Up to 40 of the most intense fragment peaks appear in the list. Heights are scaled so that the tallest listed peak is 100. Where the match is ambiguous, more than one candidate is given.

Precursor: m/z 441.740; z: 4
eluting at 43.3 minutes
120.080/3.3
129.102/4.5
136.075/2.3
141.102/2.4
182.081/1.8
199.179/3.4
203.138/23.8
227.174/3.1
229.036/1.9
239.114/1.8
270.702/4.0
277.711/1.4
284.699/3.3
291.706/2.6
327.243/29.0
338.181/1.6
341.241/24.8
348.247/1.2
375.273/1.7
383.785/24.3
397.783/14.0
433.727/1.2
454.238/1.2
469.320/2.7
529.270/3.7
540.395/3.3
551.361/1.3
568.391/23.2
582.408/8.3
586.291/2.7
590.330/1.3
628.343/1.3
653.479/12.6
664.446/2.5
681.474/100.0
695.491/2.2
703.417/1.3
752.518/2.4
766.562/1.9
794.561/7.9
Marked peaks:
y1 +Y: 182.081
b4: 469.320
b5 +L: 582.408
b5++: 291.706
b6 +I: 695.491
b6++: 348.247
immonium Y: 136.075
Top candidate: KVLQLINDNTATALSY - doubtful, 20% or KIGSLD[+57.0215]NITHVPGGGNK - doubtful, 15% or [+57.0215]-KIGSLDNITHVPGGGNK - doubtful, 15%
Observed mass: 1762.931 Da

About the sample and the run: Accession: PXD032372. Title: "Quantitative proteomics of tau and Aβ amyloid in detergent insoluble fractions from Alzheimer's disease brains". This one is from Homo sapiens. Sample details: material: frontal cortex; clinical group: Alzheimer's disease. The protease here was Lys-N. MS/MS on Orbitrap Eclipse, fragmentation by HCD.